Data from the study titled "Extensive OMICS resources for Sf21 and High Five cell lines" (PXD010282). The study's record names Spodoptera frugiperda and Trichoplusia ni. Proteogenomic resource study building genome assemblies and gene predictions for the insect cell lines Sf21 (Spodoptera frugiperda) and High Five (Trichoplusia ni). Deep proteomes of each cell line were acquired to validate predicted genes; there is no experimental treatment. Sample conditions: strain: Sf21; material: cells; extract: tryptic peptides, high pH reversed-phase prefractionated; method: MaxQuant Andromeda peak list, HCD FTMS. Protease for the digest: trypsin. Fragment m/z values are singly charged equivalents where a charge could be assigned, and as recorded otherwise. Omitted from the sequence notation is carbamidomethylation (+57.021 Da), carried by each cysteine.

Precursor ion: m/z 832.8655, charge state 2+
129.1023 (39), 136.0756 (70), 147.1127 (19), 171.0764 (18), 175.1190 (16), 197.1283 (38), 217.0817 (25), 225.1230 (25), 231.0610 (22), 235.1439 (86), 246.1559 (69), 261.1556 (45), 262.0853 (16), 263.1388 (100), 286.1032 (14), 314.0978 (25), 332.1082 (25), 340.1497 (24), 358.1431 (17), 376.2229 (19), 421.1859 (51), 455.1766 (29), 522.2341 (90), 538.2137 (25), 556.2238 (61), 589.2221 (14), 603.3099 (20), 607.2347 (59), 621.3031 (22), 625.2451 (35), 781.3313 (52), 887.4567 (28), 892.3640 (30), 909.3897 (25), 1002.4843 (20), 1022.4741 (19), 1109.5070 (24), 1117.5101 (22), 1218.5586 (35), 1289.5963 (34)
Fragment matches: 147.1127 y_1; 261.1556 y_2; 421.1859 y_3; 522.2341 y_4; 621.3031 y_5; 781.3313 y_6; 909.3897 y_7; 1022.4741 y_8; 1109.5070 y_9; 225.1230 b_2; 340.1497 b_3; 455.1766 b_4; 556.2238 b_5; 129.1023 y_1-18; 892.3640 y_7-17; 538.2137 b_5-18; 625.2451 b_6-18; 197.1283 a_2; 217.0817 int. DT; 231.0610 int. DD; 262.0853 int. TC; 314.0978 int. DDT-18; 332.1082 int. DDT
Candidates:
1. (pyro)-QIDDTSLQCVTCNK | 99%
PTMs: cyclisation to pyroglutamate on the N-terminus; Molecular formula: C66H109N19O27S2; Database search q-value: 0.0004; Protein's organism: Spodoptera frugiperda; Neutral mass: 1663.716 Da; Order taken from the database: Q1-I2